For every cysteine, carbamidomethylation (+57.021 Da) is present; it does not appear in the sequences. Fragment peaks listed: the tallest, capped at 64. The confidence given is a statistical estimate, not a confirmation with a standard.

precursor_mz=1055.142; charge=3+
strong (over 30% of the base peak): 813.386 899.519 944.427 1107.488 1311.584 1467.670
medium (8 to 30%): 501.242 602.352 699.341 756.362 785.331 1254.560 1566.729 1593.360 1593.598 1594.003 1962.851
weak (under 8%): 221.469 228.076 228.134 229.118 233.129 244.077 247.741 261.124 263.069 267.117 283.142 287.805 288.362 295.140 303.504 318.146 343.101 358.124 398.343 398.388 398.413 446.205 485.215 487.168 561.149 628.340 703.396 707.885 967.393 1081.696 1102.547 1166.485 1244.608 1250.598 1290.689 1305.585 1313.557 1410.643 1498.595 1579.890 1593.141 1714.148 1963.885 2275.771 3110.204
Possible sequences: {"NAPYGGAGGGGSGYMGSGVVGVGFYMGGPTPNDR": "90%"}
Modified residues: none | Molecular formula: C136H199N39O45S2 | Calculated monoisotopic mass: 3162.3924 Da | Source protein: Putative p30 dbc protein (G4VSY1) | Residues: 8-41 | Organism: Schistosoma mansoni
Assignments:
  233.129 int PY-CO
  261.124 int PY
  283.142 b3
  318.146 int PYG
  446.205 b4
  485.215 b5-H2O
  501.242 y4
  699.341 y6
  756.362 y7
  785.331 b10-NH3
  813.386 y8
  944.427 y9
  1107.488 y10
  1166.485 b14
  1254.560 y11
  1311.584 y12
  1410.643 y13
  1467.670 y14
  1498.595 b18
  1566.729 y15

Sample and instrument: Sample: Schistosoma mansoni. Sample conditions: material: esophageal fragment; time: adult, 45 days after mouse infection. Cleaved with trypsin.